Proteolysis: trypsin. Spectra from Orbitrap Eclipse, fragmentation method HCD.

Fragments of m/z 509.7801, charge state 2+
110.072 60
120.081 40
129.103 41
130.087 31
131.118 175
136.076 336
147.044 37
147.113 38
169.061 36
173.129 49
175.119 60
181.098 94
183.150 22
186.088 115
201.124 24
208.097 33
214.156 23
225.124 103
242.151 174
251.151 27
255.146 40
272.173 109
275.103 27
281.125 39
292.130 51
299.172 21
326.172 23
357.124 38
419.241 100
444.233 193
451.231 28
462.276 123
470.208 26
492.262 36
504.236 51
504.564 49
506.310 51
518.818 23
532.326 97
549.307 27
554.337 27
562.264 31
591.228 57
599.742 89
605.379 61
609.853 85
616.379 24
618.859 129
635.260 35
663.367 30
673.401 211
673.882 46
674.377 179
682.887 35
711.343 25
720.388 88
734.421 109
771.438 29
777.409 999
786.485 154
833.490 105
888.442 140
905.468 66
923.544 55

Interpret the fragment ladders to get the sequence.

The precursor m/z of 509.7801 at charge 2+ translates to a neutral mass of 1017.546 Da.

We read the y series from the C-terminus, starting from water plus a proton (19.018):
y1 175.119: +156.101 = R
y2 272.173: +97.054 = P
y3 419.241: +147.068 = F
y4 532.326: +113.085 = L/I
y5 663.367: +131.041 = M
y6 720.388: +57.021 = G
y7 777.409: +57.021 = G
y8 905.468: +128.059 = Q
What is left from the last y ion to MH+: 113.08 = L/I

b ladder from the N-terminus, baseline proton = 1.007:
b2 242.151: +241.144 = possibly L/I + Q
b3 299.172: +57.021 = G

So the match is LQGGMLFPR, and its mass works out to 1017.543 Da. Caveat: nothing in these steps tells L from I.

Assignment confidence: very strong, 99%
Fragment assignments: y7 (777.409) | b2 (242.151) | y8-17 (888.442) | y2 (272.173) | b2-17 (225.124) | y3 (419.241) | y4 (532.326) | y6 (720.388) | y8 (905.468) | y1 (175.119) | y2-17 (255.146) | Imm-F (120.081) | y5 (663.367) | b5-17 (470.208) | a2 (214.156) | b3 (299.172)